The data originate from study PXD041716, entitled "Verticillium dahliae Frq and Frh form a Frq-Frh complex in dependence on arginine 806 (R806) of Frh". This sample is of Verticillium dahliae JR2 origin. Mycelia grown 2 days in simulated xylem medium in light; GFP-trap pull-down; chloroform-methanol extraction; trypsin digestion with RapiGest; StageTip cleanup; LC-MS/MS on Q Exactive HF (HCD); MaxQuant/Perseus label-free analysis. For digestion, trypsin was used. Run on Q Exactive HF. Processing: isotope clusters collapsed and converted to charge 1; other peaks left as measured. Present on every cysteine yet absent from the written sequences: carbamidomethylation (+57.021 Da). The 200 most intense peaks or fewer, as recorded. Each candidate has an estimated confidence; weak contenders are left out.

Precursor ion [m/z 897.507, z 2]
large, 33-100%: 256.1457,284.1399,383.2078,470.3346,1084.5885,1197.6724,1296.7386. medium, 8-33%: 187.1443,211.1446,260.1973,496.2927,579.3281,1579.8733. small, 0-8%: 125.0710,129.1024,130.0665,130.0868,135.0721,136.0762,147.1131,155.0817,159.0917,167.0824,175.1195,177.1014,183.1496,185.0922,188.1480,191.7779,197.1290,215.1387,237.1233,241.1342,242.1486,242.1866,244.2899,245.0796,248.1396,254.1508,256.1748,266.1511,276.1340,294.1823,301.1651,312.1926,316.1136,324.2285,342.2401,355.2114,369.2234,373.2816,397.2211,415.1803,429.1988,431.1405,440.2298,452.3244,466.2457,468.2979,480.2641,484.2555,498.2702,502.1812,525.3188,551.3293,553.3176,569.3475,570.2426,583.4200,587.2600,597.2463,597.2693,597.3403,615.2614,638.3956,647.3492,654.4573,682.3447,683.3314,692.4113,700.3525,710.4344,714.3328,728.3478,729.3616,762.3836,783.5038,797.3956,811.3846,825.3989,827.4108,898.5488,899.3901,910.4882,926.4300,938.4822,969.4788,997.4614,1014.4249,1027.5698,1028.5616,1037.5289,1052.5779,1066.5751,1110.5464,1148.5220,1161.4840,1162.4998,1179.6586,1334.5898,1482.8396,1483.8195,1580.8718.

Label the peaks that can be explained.
147.11: y1; 260.20: y2; 373.28: y3; 470.33: y4; 583.42: y5; 654.46: y6; 783.50: y7; 1027.57: y9; 1084.59: y10; 1197.67: y11; 1296.74: y12; 1482.84: y13; 1579.87: y14; 215.14: b2; 312.19: b3; 498.27: b4; 597.34: b5; 129.10: y1-H2O; 130.09: y1-NH3; 242.19: y2-H2O; 452.32: y4-H2O; 1066.58: y10-H2O; 1179.66: y11-H2O; 197.13: b2-H2O; 294.18: b3-H2O; 480.26: b4-H2O; 579.33: b5-H2O; 692.41: b6-H2O; 187.14: a2; 569.35: a5; 183.15: int. LP-CO; 211.14: int. LP; 245.08: int. ED; 256.15: int. PW-CO; 284.14: int. PW; 316.11: int. DEA; 324.23: int. LPL; 383.21: int. PWV; 397.22: int. LPW; 415.18: int. IGED; 429.20: int. DEAL; 431.14: int. GEDE; 496.29: int. LPWV; 553.32: int. PWVIG; 159.09: Imm-W; 188.15: a2 M+1; 1580.87: y14 M+1

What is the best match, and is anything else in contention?
TLPWVIGEDEALPLLK (99%)

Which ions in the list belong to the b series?
b2, b3, b4 and b5.

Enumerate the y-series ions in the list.
y1, y2, y3, y4, y5, y6, y7, y9, y10, y11, y12, y13 and y14.

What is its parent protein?
NADP-dependent oxidoreductase domain-containing protein (BJF96_g6342, A0AA44WGH3), residues 45 to 60 (other genes whose proteins hold it: 1).

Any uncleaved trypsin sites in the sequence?
No missed cleavages.